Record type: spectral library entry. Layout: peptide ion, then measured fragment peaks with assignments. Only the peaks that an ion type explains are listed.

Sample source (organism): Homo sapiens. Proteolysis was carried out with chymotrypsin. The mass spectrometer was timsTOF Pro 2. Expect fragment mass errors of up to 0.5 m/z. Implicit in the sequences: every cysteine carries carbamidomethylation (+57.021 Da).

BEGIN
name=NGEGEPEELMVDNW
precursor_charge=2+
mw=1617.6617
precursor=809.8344
301.15 19 (b(3)), 341.24 16 (b(4)-NH3), 434.19 87 (y(3)), 469.19 21 (b(5)-H2O), 487.20 100 (b(5)),
488.21 28 (b(5) iso1), 533.26 20 (y(4)), 646.29 18 (y(5)-H2O), 647.26 54 (y(5)-NH3), 664.29 52 (y(5)),
713.28 19 (b(7)), 842.32 31 (b(8)), 937.40 16 (b(9)-H2O), 955.40 37 (b(9)), 1086.43 29 (b(10)),
1132.48 52 (y(9)), 1300.50 19 (b(12))
END
ID confidence: 99%

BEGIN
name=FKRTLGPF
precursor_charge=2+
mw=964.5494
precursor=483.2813
263.17 29 (y(2)), 276.20 4 (b(2)), 320.19 12 (y(3)), 400.77 26 (b(7)++ or y(7)-H2O++), 409.78 12 (y(7)++),
414.28 5 (b(3)-H2O), 432.30 9 (b(3)), 474.30 4 (precursor-H2O++), 505.35 6 (a(4)), 515.33 5 (b(4)-H2O),
533.34 7 (b(4)), 618.43 24 (a(5)), 646.42 35 (b(5)), 647.43 18 (b(5) iso1), 675.45 23 (a(6)),
686.42 8 (b(6)-NH3), 690.41 42 (y(6)), 691.41 21 (y(6) iso1), 703.44 100 (b(6)), 704.44 43 (b(6) iso1),
818.49 27 (y(7)), 819.50 12 (y(7) iso1)
END
ID confidence: 99%

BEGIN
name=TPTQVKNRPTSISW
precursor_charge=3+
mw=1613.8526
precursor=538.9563
292.16 19 (y(2)), 527.30 11 (b(5)), 533.31 15 (precursor-H2O+++), 596.85 7 (b(11)-H2O++), 605.85 29 (b(11)++),
653.38 9 (b(12)-H2O++), 655.38 17 (b(6)), 662.39 74 (b(12)++), 696.90 26 (b(13)-H2O++), 705.90 100 (b(13)++),
708.90 15 (y(12)++), 757.42 6 (y(13)++)
END
ID confidence: 99%